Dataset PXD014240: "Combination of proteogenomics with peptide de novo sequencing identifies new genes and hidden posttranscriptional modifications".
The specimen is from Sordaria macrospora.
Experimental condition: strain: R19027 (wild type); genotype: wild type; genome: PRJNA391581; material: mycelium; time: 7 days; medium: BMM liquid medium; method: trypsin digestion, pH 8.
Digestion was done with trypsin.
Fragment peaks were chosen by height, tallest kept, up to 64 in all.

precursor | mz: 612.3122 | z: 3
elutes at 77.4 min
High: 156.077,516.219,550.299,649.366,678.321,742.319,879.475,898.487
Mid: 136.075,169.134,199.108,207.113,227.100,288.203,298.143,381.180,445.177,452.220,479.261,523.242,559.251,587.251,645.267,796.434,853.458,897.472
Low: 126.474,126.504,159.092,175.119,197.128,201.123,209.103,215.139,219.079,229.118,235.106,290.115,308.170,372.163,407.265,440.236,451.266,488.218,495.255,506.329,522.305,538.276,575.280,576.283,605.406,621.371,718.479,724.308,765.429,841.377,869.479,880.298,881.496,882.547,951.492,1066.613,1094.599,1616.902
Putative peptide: DLLHAVFTPVPEAM[Oxidation]AAH (prob. 0.99)
Monoisotopic mass: 1833.9084 Da | Precursor mass error: +3.5 ppm | Explained intensity: 76% | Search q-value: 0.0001 | From protein: V-type proton ATPase subunit G (SMACR_08677, A0A8S8ZHG3) | Protein positions: 155-171 | Species: Sordaria macrospora | Neutral mass: 1833.915 Da | Residues the ladder does not order: D1-L2, L3-H4, A13-A16
Peak annotations: y1 (156.08), internal-PV-CO (169.13), internal-PV (197.13), internal-TP (199.11), a2 (201.12), y2-H2O (209.10), internal-AM[Oxidation] (219.08), internal-PE (227.10), b2 (229.12), internal-AM[Oxidation]A (290.12), internal-HAV (308.17), b8-H2O 2+ (440.24), internal-PEAM[Oxidation] (445.18), a4 (451.27), b4 (479.26), y5 (516.22), a5 (522.31), b5 (550.30), internal-PEAM[Oxidation]AA (587.25), a6 (621.37), y6 (645.27), b6 (649.37), y7-CH4SO (678.32), y7-H2O (724.31), y7 (742.32), b7 (796.43), y8 (841.38), b8-H2O (879.48), b8 (897.47)